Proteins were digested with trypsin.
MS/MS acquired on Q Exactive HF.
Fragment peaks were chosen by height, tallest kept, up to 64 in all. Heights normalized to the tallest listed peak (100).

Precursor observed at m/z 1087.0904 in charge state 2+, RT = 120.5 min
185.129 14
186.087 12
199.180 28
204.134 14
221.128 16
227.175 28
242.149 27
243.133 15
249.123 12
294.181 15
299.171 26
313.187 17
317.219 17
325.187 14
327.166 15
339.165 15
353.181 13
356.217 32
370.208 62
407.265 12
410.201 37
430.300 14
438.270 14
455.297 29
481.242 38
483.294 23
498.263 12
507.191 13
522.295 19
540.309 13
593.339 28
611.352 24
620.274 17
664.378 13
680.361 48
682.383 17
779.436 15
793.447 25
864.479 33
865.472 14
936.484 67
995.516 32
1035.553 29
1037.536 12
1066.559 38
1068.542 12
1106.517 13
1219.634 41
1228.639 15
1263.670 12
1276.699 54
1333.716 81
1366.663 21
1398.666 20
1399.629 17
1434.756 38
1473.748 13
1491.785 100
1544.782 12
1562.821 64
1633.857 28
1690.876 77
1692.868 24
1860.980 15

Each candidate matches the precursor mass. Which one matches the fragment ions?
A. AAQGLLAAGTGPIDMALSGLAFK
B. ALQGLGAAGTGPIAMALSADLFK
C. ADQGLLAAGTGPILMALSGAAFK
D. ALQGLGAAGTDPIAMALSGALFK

Option: B; peptide: ALQGLGAAGTGPIAMALSADLFK. Match counts for b and y ions: 1 for A, 23 for B, 1 for C and 16 for D.

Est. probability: 0.99
Peak identities: 294.181 is y(2); 407.265 is y(3); 522.295 is y(4); 680.361 is y(6); 793.447 is y(7); 864.479 is y(8); 995.516 is y(9); 1066.559 is y(10); 1276.699 is y(12); 1333.716 is y(13); 1434.756 is y(14); 1491.785 is y(15); 1562.821 is y(16); 1633.857 is y(17); 1690.876 is y(18); 1860.980 is y(20); 185.129 is b(2); 313.187 is b(3); 370.208 is b(4); 483.294 is b(5); 540.309 is b(6); 611.352 is b(7); 682.383 is b(8); 353.181 is b(4)-NH3; 664.378 is b(8)-H2O; 455.297 is a(5); 186.087 is internal QG; 242.149 is internal LQ; 299.171 is internal LQG
Looks chimeric with: TFAC[Carbamidomethyl]DWENIVPDMYILGK/2 at m/z 1086.51, with 204.134 is y(2); 249.123 is b(2); 317.219 is y(3); 430.300 is y(4); 936.484 is y(8); 1035.553 is y(9)